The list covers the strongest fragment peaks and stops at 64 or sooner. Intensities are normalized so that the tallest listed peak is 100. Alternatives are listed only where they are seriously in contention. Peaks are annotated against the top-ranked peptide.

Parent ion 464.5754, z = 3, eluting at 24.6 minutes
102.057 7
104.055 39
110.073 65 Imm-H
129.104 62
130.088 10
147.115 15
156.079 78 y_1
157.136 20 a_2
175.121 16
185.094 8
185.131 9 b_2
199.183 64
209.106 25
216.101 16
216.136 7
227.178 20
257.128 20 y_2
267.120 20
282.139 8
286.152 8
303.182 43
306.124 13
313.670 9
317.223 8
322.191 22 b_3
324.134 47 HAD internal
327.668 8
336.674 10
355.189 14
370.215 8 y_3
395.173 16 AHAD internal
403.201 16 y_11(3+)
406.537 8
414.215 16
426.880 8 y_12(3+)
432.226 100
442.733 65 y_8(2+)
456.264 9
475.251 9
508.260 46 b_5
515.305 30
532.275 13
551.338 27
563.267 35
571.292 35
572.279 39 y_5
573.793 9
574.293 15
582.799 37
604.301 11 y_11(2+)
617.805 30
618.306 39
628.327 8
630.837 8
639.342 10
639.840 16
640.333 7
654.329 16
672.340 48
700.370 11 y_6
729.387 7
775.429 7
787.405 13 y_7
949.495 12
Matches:
1) LAHADPSKSDITH, probability 99%
Modifications: none | Calculated monoisotopic mass: 1390.6841 Da | Share of listed intensity explained: 33% | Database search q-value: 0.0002 | Protein match: Phosphatidylglycerophosphatase A (RAK27_00055, A0AAW9JU88) | Species: Carnobacterium maltaromaticum | Measured neutral mass: 1390.704 Da | Residues whose order the peaks leave open: A4-D5, S9-D10
Probable co-eluting peptide: ILTNSSSHPHGIK, charge 3, m/z 464.26; its peaks: y_1 147.115, b_2 227.178, y_3 317.223, y_5 551.338, y_7 775.429, y_9 949.495

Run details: Experimental condition: material: bacterial cells; medium: meat simulation medium; time: exponential growth phase. For digestion, trypsin was used. Fragmentation by HCD; spectra measured on Q Exactive HF-X.